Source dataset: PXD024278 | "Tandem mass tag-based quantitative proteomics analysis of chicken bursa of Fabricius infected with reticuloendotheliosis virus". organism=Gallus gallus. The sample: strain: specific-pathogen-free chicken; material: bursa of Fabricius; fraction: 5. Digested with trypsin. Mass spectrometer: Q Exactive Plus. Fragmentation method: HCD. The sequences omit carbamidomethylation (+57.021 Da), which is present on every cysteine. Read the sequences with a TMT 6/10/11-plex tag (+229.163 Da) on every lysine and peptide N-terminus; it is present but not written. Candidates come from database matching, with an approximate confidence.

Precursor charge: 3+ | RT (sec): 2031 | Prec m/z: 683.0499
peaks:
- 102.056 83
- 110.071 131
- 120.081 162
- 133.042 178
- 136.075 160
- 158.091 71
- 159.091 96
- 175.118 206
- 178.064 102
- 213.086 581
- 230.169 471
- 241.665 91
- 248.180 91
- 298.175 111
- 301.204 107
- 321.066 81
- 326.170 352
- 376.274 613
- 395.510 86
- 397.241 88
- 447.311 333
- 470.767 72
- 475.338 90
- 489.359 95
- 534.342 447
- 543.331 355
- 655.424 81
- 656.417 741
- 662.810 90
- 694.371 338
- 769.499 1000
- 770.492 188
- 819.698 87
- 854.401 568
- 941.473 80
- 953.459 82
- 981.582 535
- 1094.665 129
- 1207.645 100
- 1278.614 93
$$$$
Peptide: ALEILPDLVCCSAK
How sure: 99%
Calculated mass: 2046.1259 Da; Share of listed intensity explained: 75%; Source protein: T-complex protein 1 subunit theta (CCT8, Q6EE31); Location: 139-152; Taxon: Gallus gallus; Stretches of unproven order: L2-E3, P6-D7
Interpreted peaks: 102.056 is immonium E, 133.042 is immonium C(cam), 213.086 is int PD, 230.169 is tag ion, 301.204 is b1, 321.066 is int CC, 326.170 is int LPD, 376.274 is y1, 447.311 is y2, 534.342 is y3, 543.331 is b3, 656.417 is b4, 694.371 is y4, 769.499 is b5, 854.401 is y5, 953.459 is y6, 981.582 is b7, 1094.665 is b8